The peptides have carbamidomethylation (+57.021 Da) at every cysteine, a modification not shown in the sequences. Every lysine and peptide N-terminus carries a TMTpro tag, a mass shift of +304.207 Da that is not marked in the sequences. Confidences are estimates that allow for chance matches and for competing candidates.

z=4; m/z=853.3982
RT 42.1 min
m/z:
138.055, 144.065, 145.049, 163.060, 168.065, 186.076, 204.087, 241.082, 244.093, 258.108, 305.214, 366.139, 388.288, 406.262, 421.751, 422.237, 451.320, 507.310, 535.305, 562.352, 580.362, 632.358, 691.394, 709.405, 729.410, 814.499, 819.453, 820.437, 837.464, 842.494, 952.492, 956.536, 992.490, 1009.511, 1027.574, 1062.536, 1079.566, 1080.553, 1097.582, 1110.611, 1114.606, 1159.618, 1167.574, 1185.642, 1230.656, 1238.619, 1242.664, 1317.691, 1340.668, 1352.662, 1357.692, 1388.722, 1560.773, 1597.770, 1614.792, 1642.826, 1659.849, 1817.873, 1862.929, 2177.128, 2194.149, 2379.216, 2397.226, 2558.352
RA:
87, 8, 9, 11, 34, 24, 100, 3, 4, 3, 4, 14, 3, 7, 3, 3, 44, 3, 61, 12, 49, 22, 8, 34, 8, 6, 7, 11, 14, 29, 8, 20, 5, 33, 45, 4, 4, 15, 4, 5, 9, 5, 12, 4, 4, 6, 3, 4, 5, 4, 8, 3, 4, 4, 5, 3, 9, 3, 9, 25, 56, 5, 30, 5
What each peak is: 451.320 is y1 +K, 580.362 is y2 +E, 709.405 is y3 +E, 837.464 is y4 +Q, 952.492 is y5 +D, 1009.511 is y6 +G, 1080.553 is y7 +A, 1167.574 is y8 +S, 1238.619 is y9 +A, 1352.662 is y10 +N, 1659.849 is y13 +PPL, 406.262 is b1 +T, 535.305 is b2 +E, 632.358 is b3 +P, 729.410 is b4 +P, 842.494 is b5 +L, 956.536 is b6 +N, 1027.574 is b7 +A, 1114.606 is b8 +S, 1185.642 is b9 +A, 1242.664 is b10 +G, 1357.692 is b11 +D, 1614.792 is b13 +QE, 562.352 is y2-H2O, 691.394 is y3-H2O, 819.453 is y4-H2O, 820.437 is y4-NH3, 992.490 is y6-NH3, 1062.536 is y7-H2O, 1642.826 is y13-NH3, 1097.582 is b8-NH3, 1340.668 is b11-NH3, 1597.770 is b13-NH3, 507.310 is a2, 814.499 is a5, 138.055 is ox HexNAc fragment, 144.065 is ox HexNAc fragment, 168.065 is ox HexNAc-2H2O, 186.076 is ox HexNAc-H2O, 204.087 is ox HexNAc, 366.139 is ox HexHexNAc, 2194.149 is Y0, 2397.226 is Y1, 244.093 is internal DQ, 258.108 is internal QE, 422.237 is internal PPLN, 305.214 is whole tag
Sequences that fit:
1. TEPPLN(+1216.42)ASAGDQEEK (high, 90%)
Modified residues: an N-glycan of composition HexNAc2Hex5 on N6 | Molecular formula: C127[13C]14H230N22[15N]4O69 | Error: -0.1 ppm | Explained intensity: 89% | Backbone bonds with an ion: 14 of 14 | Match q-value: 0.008 | Protein match: Hypoxia up-regulated protein 1 (Hyou1, Q63617) | Taxon: Rattus norvegicus | Precursor neutral mass: 3409.564 Da

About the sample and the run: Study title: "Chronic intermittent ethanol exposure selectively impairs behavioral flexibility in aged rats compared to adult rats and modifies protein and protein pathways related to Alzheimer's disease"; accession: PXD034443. Source organism: Rattus norvegicus. Recorded for this sample: material: hippocampus; time: aged (70 weeks old at start); tmt mix: ethanol gavage and water gavage rats; fraction: 11. Proteolytic enzyme: trypsin. Run on Q Exactive HF.